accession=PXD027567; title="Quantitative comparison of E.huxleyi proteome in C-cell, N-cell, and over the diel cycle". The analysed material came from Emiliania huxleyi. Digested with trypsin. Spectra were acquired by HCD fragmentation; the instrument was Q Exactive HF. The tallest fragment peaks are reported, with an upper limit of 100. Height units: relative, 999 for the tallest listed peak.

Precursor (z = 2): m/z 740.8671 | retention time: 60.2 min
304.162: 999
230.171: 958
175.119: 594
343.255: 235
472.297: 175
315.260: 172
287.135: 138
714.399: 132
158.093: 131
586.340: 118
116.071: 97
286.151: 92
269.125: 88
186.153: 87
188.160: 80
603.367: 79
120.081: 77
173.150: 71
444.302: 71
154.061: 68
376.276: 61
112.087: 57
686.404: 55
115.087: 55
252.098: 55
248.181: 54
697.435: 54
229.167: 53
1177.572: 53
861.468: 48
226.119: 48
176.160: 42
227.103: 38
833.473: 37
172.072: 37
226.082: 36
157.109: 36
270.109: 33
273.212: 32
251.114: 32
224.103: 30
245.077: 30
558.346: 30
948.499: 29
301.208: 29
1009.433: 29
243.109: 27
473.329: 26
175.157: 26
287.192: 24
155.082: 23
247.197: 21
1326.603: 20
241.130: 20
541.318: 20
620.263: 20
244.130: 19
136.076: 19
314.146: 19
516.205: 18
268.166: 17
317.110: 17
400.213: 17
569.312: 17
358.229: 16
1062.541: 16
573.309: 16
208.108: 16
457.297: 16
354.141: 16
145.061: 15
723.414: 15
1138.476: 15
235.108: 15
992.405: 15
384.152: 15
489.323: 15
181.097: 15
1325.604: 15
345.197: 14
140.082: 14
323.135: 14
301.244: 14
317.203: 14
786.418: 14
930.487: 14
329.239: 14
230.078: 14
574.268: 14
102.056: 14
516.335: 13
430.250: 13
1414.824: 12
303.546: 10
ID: (tmt)-LENQFSGGDER 0.99
Mods: a TMT 6/10/11-plex tag on the N-terminus | Formula: C59[13C]4H98N17[15N]O23 | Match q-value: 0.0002 | Observed mass: 1479.720 Da
Ion assignments: 175.119 (y(1)), 304.162 (y(2)), 620.263 (y(6)), 1009.433 (y(9)), 1138.476 (y(10)), 343.255 (b(1)), 472.297 (b(2)), 586.340 (b(3)), 714.399 (b(4)), 861.468 (b(5)), 948.499 (b(6)), 1062.541 (b(8)), 1177.572 (b(9)), 157.109 (y(1)-18), 158.093 (y(1)-17), 286.151 (y(2)-18), 287.135 (y(2)-17), 516.205 (y(5)-17), 992.405 (y(9)-17), 569.312 (b(3)-17), 930.487 (b(6)-18), 315.260 (a(1)), 444.302 (a(2)), 558.346 (a(3)), 686.404 (a(4)), 833.473 (a(5)), 145.061 (internal SG), 230.078 (internal GGD), 235.108 (internal FS), 243.109 (internal NQ), 245.077 (internal DE), 317.110 (internal SGGD), 102.056 (Imm-E), 112.087 (Imm-R-17), 120.081 (Imm-F), 230.171 (cleaved tag)